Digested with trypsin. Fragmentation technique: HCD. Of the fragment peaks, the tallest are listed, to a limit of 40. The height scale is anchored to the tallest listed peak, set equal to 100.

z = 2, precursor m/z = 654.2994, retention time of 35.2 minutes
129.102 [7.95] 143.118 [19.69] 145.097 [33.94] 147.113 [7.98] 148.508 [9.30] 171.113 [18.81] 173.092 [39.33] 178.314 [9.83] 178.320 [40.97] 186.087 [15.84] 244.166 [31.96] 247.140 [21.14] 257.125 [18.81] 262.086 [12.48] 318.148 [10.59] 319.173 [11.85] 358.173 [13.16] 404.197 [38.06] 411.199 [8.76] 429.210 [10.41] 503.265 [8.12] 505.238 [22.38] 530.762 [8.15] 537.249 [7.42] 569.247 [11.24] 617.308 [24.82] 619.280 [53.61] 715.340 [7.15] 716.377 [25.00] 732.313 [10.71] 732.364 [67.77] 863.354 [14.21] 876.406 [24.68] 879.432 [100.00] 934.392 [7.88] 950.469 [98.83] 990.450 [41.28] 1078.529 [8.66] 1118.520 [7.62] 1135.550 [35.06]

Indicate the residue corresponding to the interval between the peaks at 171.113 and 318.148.
Gap 147.035: methionine (M) with oxidation, residue mass 147.035.

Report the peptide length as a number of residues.
11 residues long.

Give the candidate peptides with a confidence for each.
GIM[Oxidation]NC[Carbamidomethyl]VNVC[Carbamidomethyl]PK [99%]

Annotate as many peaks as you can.
y1-H2O 129.102; a2 143.118; y1 147.113; b2 171.113; y2 244.166; b3 318.148; y3 404.197; y4 503.265; y9-CH4SO^2 537.249; y9^2 569.247; y5 617.308; y6 716.377; y7 876.406; y8 990.450
Another precursor seems to contribute: TAGQAFLNGEGSR, charge 2, m/z 654.32; its peaks: b2 173.092; y3 319.173; b4 358.173; b5 429.210; y5 505.238; y6 619.280; y7 732.364; y8 879.432; y9 950.469; y10 1078.529; y11 1135.550